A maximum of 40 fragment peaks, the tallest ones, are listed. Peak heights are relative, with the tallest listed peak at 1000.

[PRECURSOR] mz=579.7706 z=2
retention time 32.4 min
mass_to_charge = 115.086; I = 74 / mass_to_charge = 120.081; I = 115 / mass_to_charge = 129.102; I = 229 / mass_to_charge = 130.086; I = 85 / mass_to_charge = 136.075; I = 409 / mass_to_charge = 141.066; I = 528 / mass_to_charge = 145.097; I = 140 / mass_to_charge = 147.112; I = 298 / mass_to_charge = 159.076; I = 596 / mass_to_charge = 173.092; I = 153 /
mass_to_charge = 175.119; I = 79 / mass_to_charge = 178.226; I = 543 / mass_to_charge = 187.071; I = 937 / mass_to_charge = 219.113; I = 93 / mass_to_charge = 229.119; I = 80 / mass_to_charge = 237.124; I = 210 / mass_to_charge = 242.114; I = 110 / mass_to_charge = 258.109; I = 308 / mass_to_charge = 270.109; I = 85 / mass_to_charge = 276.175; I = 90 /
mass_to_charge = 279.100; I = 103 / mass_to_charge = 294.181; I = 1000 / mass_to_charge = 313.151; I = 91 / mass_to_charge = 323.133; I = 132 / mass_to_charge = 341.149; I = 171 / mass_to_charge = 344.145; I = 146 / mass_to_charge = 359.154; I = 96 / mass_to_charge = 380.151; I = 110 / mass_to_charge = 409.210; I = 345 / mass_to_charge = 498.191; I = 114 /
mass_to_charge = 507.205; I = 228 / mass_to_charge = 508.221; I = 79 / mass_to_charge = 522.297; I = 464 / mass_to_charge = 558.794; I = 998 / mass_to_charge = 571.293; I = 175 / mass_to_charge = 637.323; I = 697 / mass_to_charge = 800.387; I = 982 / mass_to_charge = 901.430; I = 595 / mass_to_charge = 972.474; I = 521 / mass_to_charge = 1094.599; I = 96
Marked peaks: 147.112 is y1, 294.181 is y2, 409.210 is y3, 522.297 is y4, 637.323 is y5, 800.387 is y6, 901.430 is y7, 972.474 is y8, 187.071 is b2, 258.109 is b3, 359.154 is b4, 129.102 is y1-H2O, 130.086 is y1-NH3, 341.149 is b4-H2O, 159.076 is a2, 145.097 is internal-AT-CO, 173.092 is internal-AT, 229.119 is internal-DL, 279.100 is internal-YD, 344.145 is internal-DLD, 120.081 is imm F, 136.075 is imm Y
Hits:
  ADATYDLDFK, 99%
PTMs: none | Matched intensity: 69% | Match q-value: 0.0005 | From protein: Uncharacterized protein (I4F81_006518, A0ACC3C1X4) | Residues the ladder does not order: A1-D2

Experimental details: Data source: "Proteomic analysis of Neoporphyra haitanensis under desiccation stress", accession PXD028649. The biological material was derived from Pyropia haitanensis. Sample details: material: thalli; treatment: desiccation to 5% relative water content. Digestion: trypsin. Mass spectrometer: Orbitrap Fusion Lumos. Fragmentation method: HCD.